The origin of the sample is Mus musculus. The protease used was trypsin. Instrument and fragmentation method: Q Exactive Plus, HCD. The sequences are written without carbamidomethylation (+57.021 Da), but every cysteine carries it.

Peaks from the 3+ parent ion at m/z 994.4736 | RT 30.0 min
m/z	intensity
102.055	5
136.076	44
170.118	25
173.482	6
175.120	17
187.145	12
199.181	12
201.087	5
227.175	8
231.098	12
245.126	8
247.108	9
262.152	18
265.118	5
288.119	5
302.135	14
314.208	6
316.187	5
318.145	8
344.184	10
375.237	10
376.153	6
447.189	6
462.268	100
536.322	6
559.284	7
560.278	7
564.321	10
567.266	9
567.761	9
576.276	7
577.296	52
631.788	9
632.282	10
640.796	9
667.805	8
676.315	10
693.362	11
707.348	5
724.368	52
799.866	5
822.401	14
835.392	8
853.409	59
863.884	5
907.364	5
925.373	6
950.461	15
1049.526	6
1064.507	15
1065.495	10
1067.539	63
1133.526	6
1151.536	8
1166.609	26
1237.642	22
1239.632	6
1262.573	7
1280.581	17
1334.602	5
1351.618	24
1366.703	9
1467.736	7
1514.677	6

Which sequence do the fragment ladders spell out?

A precursor at m/z 994.4736 with charge 3+ means a neutral mass of 2980.399 Da.

y series, read from the C-terminus, beginning at water plus a proton (19.018):
y1 175.120: +156.102 = R
y2 262.152: +87.032 = S
y3 375.237: +113.085 = L/I
y4 462.268: +87.031 = S
y5 577.296: +115.028 = D
y6 724.368: +147.072 = F
y7 853.409: +129.041 = E
y(n) 1067.539: +214.130 = possibly L/I + T (order not shown)
y(n) 1166.609: +99.070 = V
y(n) 1237.642: +71.033 = A
y(n) 1467.736: +230.094 = possibly E + T, or M + V (order not shown)
MH+ - last y ion: 1513.67 = a stretch of undetermined residues

The b series goes from the N-terminus, and its starting value is a proton (1.007):
b2 227.175: +226.168 = possibly L/I + L/I
b(n) 564.321: +337.146 = a stretch of undetermined residues
b(n) 693.362: +129.041 = E
b(n) 822.401: +129.039 = E
b(n) 950.461: +128.060 = Q
b(n) 1064.507: +114.046 = N
b(n) 1151.536: +87.029 = S
b(n) 1280.581: +129.045 = E
b(n) 1351.618: +71.037 = A
b(n) 1514.677: +163.059 = Y

Together the steps give (226.168 Da)(337.146 Da)EEQNSEAY(230.094 Da)AV(214.130 Da)EFDSLSR, with each open stretch written as its mass. I and L are not distinguished.

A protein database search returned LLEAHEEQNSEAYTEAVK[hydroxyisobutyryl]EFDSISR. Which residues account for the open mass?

The gap of 226.168 is LL, calculated 226.168.
The gap of 337.146 is EAH, calculated 337.139.
The gap of 230.094 is TE, calculated 230.090.
The gap of 214.130 is K[hydroxyisobutyryl], calculated 214.132.
The whole peptide comes to 2980.394 Da, against 2980.399 measured.

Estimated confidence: 90%
Interpreted peaks:
462.268,y4
1067.539,y8
853.409,y7
577.296,y5
724.368,y6
136.076,immonium Y
1166.609,y9
1351.618,b12
1237.642,y10
262.152,y2
1280.581,b11
175.120,y1
950.461,b8
1064.507,b9
822.401,b7
302.135,int(TEA)
199.181,a2
231.098,int(TE)
693.362,b6
676.315,b12++
375.237,y3
344.184,int(K[hydroxyisobutyryl]E)
632.282,b11-NH3++
564.321,b5
247.108,int(YT-H2O)
631.788,b11-H2O++
640.796,b11++
567.761,b10-NH3++
567.266,b10-H2O++
1151.536,b10
227.175,b2
245.126,y2-NH3
835.392,y7-H2O
667.805,b12-NH3++
559.284,y5-H2O
1467.736,y12
576.276,b10++
1262.573,b11-H2O
1514.677,b13
1049.526,y8-H2O
1133.526,b10-H2O
536.322,a5
314.208,int(VK[hydroxyisobutyryl])
102.055,immonium E
201.087,int(EA)
265.118,int(YT)
288.119,int(SEA)
316.187,int(K[hydroxyisobutyryl]E-CO)
863.884,b15-H2O++
1334.602,b12-NH3